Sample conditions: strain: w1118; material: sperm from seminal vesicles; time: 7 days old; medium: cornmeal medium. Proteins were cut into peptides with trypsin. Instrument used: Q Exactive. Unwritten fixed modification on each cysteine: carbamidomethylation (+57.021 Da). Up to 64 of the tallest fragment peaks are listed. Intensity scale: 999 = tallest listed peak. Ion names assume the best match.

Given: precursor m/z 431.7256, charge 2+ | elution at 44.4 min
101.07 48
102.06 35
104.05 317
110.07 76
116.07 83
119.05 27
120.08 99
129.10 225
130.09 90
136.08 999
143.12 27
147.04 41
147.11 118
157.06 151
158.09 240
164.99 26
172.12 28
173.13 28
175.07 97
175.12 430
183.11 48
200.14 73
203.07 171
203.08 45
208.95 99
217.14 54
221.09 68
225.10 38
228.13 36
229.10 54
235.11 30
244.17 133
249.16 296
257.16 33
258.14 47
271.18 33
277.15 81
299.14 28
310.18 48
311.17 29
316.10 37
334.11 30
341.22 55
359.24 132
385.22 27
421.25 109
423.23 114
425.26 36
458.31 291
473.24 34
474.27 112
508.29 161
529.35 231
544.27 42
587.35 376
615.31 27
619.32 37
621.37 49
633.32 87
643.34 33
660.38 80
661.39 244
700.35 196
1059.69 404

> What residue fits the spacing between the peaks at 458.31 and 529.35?
A residue mass of 71.04, that of alanine (A), matches the observed gap of 71.04.

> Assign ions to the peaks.
175.12  y1
359.24  y3
458.31  y4
529.35  y5
660.38  y6
203.07  b2
334.11  b3
158.09  y1-NH3
271.18  y2-NH3
316.10  b3-H2O
175.07  a2
104.05  imm. M

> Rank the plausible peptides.
SDMAVALR - 99%